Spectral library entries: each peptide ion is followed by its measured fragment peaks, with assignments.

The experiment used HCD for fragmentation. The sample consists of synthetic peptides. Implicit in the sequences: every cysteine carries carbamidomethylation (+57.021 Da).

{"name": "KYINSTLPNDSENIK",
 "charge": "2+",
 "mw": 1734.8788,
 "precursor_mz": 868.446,
 "mz_values": [129.102, 916.436, 327.130, 657.245, 590.315, 770.329, 387.238, 405.248, 374.237, 147.113, 820.462, 292.165, 899.410, 136.076, 264.170, 247.144, 543.197, 197.164, 130.086, 742.319, 249.160, 640.221, 1029.513, 212.102, 398.202, 525.193, 285.119, 331.125, 414.160, 377.255, 1217.590, 274.153, 792.458, 705.345, 275.137, 753.302, 474.268, 802.446, 260.195, 200.138, 1130.567, 503.279, 502.265, 707.370, 277.154, 228.133, 416.216, 202.081, 396.147, 639.240, 629.249, 898.421, 311.207, 303.127, 1331.648, 357.212, 622.204, 819.380, 821.454, 485.267, 388.225, 623.194, 881.406, 380.190],
 "intensity_values": [999, 989, 422, 406, 296, 267, 256, 253, 242, 239, 228, 204, 188, 182, 164, 160, 156, 149, 146, 145, 144, 143, 138, 138, 137, 128, 128, 124, 119, 119, 116, 112, 112, 111, 106, 106, 100, 96, 96, 93, 87, 85, 79, 77, 76, 76, 76, 74, 73, 68, 68, 64, 63, 62, 61, 61, 59, 59, 59, 57, 57, 56, 53, 53],
 "ann": ["y1-H2O", "y8", "internal-PND", "internal-PNDSEN", "y5", "", "b3-H2O", "b3", "y3", "y1", "b7", "b2", "y8-NH3", "imm(Y)", "a2", "", "", "", "y1-NH3", "", "internal-YI-CO", "", "y9", "internal-PN", "", "", "internal-NST-H2O", "internal-SEN", "internal-PNDS", "a3", "y11", "b2-H2O", "a7", "y6", "b2-NH3", "", "", "b7-H2O", "y2", "internal-IN-CO", "y10", "y4", "b4-NH3", "b6", "internal-YI", "internal-IN", "internal-INST", "internal-NS", "", "", "", "y8-H2O", "", "internal-NST", "y12", "y3-NH3", "", "y7", "", "y4-H2O", "b3-NH3", "", "", ""]}
P(correct): 0.99